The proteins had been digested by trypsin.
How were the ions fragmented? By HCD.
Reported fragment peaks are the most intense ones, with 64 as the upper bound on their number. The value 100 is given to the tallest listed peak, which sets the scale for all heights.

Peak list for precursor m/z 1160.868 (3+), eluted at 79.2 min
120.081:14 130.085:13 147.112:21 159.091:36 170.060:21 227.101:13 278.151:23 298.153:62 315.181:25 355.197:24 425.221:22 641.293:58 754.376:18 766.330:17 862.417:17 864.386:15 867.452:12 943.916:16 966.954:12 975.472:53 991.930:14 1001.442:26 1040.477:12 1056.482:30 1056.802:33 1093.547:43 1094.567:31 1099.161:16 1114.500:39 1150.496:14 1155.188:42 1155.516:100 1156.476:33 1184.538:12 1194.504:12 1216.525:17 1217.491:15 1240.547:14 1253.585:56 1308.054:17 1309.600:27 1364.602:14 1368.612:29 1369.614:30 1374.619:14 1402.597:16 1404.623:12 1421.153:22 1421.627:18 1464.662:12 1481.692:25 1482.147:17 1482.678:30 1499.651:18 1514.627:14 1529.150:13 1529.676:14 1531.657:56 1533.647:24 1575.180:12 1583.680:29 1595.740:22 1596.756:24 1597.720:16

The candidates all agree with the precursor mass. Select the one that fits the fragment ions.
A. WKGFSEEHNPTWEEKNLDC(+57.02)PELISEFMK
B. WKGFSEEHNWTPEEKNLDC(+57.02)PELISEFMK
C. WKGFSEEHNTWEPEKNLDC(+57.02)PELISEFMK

C; WKGFSEEHNTWEPEKNLDC(+57.02)PELISEFMK.

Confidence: firm
Explained peaks: [(120.081, "imm F"), (130.085, "y1-NH3"), (147.112, "y1"), (159.091, "imm W"), (227.101, "EP internal"), (278.151, "y2"), (298.153, "b2-NH3"), (315.181, "b2"), (355.197, "PEK internal"), (425.221, "y3"), (641.293, "y5"), (754.376, "y6"), (766.330, "b12²⁺"), (862.417, "y14²⁺"), (864.386, "b7"), (867.452, "y7"), (966.954, "y16-NH3²⁺"), (975.472, "y16²⁺"), (991.930, "b16-NH3²⁺"), (1001.442, "b8"), (1093.547, "y9"), (1114.500, "b18²⁺"), (1155.188, "precursor-NH3³⁺"), (1155.516, "precursor-NH3³⁺ M+1"), (1194.504, "b19²⁺"), (1216.525, "b10"), (1253.585, "y10"), (1364.602, "y22-H2O²⁺"), (1368.612, "y11"), (1369.614, "y11 M+1"), (1374.619, "a11"), (1402.597, "b11"), (1464.662, "y12-NH3"), (1481.692, "y12"), (1514.627, "b12-NH3"), (1531.657, "b12"), (1575.180, "y26-NH3²⁺"), (1583.680, "y26²⁺"), (1595.740, "y13"), (1596.756, "y13 M+1")]